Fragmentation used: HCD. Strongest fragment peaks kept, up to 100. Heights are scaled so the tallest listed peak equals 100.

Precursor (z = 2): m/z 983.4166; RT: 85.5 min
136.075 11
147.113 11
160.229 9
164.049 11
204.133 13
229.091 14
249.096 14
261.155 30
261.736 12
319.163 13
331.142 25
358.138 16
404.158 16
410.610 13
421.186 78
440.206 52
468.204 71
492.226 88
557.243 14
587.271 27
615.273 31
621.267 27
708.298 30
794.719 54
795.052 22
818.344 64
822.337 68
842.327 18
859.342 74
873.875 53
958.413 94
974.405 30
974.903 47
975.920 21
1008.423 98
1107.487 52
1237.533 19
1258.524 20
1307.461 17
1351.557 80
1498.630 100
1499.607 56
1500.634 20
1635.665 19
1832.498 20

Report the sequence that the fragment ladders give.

The 2+ precursor ion, m/z 983.4166, has neutral mass 1964.819 Da.

y series, C-terminal residue first, counted from water plus a proton (19.018):
y1 147.113: +128.095 = K
y2 261.155: +114.042 = N
y3 421.186: +160.031 = C(+57.02)
y4 492.226: +71.040 = A
y5 621.267: +129.041 = E
y6 708.298: +87.031 = S
y7 822.337: +114.039 = N
y8 1008.423: +186.086 = W
y9 1107.487: +99.064 = V
y11 1351.557: +244.070 = perhaps D + E, or M(+15.99) + P (order unknown)
y12 1498.630: +147.073 = F
The last y ion falls 467.20 short of MH+, which corresponds to residues not identified by this step

We read the b series from the N-terminus, starting from a proton (1.007):
b ion 331.142: +330.135 = residues not identified by this step
b ion 468.204: +137.062 = H
b ion 615.273: +147.069 = F
b ion 859.342: +244.069 = perhaps D + E, or M(+15.99) + P (order unknown)
b ion 958.413: +99.071 = V
b ion 1258.524: +300.111 = perhaps H + Y, or N + W (order unknown)

That gives <gap 330.135>HF<gap 244.069>VWNSEAC(cam)NK; these steps do not settle the rest.

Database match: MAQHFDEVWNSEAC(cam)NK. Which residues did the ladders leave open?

Gap 330.135 -> MAQ (330.136)
Gap 244.069 -> DE (244.070)
Calculated mass 1964.815 Da; observed 1964.819 Da.

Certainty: firm
Peak assignments:
- y1, 147.11
- y2, 261.16
- y3, 421.19
- y4, 492.23
- y5, 621.27
- y6, 708.30
- y7, 822.34
- y8, 1008.42
- y9, 1107.49
- y11, 1351.56
- y12, 1498.63
- y13, 1635.67
- y13++, 818.34
- b3, 331.14
- b4, 468.20
- b5, 615.27
- b7, 859.34
- b8, 958.41
- b10, 1258.52
- y3-NH3, 404.16
- y14-NH3++, 873.88
- b7-NH3, 842.33
- a4, 440.21
- parent-H2O++, 974.41
- parent-NH3++, 974.90